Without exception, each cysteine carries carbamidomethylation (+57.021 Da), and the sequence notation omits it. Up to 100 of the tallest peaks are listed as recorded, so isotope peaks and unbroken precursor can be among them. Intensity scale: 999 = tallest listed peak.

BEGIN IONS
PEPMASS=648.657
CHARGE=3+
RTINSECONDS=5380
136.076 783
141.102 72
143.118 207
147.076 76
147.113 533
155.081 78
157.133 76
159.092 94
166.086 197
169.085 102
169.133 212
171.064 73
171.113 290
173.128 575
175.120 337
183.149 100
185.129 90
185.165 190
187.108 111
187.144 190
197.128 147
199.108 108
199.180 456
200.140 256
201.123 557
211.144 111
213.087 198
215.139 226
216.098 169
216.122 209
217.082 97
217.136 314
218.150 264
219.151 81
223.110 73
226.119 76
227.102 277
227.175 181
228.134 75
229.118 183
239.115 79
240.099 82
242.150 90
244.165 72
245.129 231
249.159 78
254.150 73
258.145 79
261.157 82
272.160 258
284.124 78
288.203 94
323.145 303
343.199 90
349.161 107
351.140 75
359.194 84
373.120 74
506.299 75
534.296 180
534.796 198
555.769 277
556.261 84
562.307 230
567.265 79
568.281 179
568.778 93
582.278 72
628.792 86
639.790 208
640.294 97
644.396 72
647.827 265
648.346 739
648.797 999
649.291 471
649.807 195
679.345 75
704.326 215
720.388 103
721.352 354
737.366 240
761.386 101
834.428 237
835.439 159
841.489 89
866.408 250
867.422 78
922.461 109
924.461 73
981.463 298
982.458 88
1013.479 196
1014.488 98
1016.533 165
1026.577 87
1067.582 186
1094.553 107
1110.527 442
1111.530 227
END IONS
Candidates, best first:
#1 NPPSPDLLPFECAPYVK, 99%
Calculated monoisotopic mass: 1942.9499 Da
Protein: Uncharacterized protein (GL50803_0014045, A8BMB7)
What each peak is: [(136.076, "Y immonium"), (147.113, "y1"), (506.299, "y4"), (555.769, "y9++"), (704.326, "b7-NH3"), (721.352, "b7"), (737.366, "y6"), (834.428, "b8"), (835.439, "b8 isotope"), (866.408, "y7"), (1013.479, "y8"), (1014.488, "y8 isotope"), (1110.527, "y9"), (1111.530, "y9 isotope")]

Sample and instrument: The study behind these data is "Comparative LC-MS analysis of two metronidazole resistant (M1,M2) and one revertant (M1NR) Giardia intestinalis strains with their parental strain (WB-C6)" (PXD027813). This sample is of Giardia lamblia ATCC 50803 origin. Sample conditions: material: trophozoite cells; medium: TYI-S-33; strain: WB-C6; genotype: parental, metronidazole sensitive. Enzymatic digestion was performed using trypsin. The peptide ions were fragmented by HCD; the mass spectrometer was Q Exactive Plus.